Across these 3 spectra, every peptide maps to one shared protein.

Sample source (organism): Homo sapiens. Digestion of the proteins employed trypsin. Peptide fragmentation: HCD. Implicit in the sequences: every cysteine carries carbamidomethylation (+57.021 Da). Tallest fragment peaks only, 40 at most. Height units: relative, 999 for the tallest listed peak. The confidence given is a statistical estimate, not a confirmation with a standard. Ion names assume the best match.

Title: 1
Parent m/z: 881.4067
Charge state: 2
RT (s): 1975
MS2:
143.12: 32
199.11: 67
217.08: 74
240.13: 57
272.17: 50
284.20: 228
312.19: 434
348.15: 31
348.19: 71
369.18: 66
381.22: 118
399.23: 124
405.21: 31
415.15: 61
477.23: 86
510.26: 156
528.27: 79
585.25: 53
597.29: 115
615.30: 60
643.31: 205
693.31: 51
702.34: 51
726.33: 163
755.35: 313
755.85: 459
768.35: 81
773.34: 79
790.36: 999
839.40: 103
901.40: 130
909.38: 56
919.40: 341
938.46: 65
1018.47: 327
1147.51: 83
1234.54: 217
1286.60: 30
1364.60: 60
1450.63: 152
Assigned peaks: y(3) +NSK at 348.19, y(4) +E at 477.23, y(6) +SE at 693.31, y(7) +P at 790.36, y(8) +E at 919.40, y(9) +V at 1018.47, y(10) +E at 1147.51, y(11) +S at 1234.54, y(13) +SE at 1450.63, b(2) +[+42.0106]-VG at 199.11, b(3) +L at 312.19, b(4) +S at 399.23, b(5) +E at 528.27, b(6) +S at 615.30, y(7)-NH3 at 773.34, y(8)-H2O at 901.40, b(4)-H2O at 381.22, b(5)-H2O at 510.26, b(6)-H2O at 597.29, b(7)-H2O at 726.33, a(3) at 284.20, int(SE) at 217.08
Candidate: [+42.0106]-VGLSESEVEPSEENSK
Match confidence: very high

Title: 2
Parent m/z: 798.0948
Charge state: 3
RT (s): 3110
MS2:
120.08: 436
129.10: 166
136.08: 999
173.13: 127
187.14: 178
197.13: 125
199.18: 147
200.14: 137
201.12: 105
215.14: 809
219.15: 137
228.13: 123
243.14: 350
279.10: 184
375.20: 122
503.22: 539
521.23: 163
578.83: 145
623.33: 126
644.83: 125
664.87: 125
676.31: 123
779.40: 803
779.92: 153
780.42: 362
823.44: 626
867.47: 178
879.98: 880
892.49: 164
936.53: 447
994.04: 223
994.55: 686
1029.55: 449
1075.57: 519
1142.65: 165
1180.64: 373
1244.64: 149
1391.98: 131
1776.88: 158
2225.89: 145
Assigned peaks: y(6) at 779.40, y(7) +I at 892.49, y(8) +H at 1029.55, y(9) +I at 1142.65, y(11)++ +SV at 664.87, y(13)++ +MV at 779.92, y(14)++ +S at 823.44, y(15)++ +I at 879.98, y(16)++ +I at 936.53, y(17)++ +D at 994.04, y(18)++ +Y at 1075.57, b(2) +EI at 243.14, b(4) +YD at 521.23, y(1)-H2O at 129.10, b(4)-H2O at 503.22, a(2) at 215.14, int(IS-CO) at 173.13, int(IS) at 201.12, int(YD) at 279.10, imm(Y) at 136.08
Candidate: EIYDIISMVSVIHIPDRTYK
Match confidence: very high

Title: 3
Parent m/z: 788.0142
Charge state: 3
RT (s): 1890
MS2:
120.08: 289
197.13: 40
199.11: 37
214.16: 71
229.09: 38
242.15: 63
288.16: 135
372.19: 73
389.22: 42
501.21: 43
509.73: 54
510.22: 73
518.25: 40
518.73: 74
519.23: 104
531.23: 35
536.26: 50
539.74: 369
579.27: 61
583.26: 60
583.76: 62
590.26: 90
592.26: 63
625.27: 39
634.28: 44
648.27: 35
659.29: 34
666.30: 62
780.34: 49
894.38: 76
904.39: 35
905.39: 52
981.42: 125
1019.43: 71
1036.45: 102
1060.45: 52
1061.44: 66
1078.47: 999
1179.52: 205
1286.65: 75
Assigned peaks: y(5) at 579.27, y(6) +S at 666.30, y(7) +N at 780.34, y(8) +N at 894.38, y(9) +S at 981.42, y(10) +P at 1078.47, y(10)++ at 539.74, y(11) +T at 1179.52, y(11)++ at 590.26, b(2) +QL at 242.15, b(3) +F at 389.22, b(4) +M[+15.9949] at 536.26, b(9) at 1036.45, y(10)-H2O at 1060.45, y(10)-NH3 at 1061.44, y(10)-NH3++ at 531.23, b(3)-NH3 at 372.19, b(4)-H2O at 518.25, b(4)-NH3 at 519.23, b(8)-NH3 at 905.39, b(9)-NH3 at 1019.43, a(2) at 214.16, int(TP) at 199.11, int(NN) at 229.09, imm(F) at 120.08
Candidate: QLFM[+15.9949]SANNNFTPSNNSSSEEK
Match confidence: very high

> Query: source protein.
Cell growth regulator with RING finger domain protein 1 (CGRRF1, Q99675).

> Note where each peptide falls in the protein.
EIYDIISMVSVIHIPDRTYK (186-205), QLFMSANNNFTPSNNSSSEEK (227-247), VGLSESEVEPSEENSK (257-272).

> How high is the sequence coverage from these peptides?
In residues: 57 of 332, or 17%.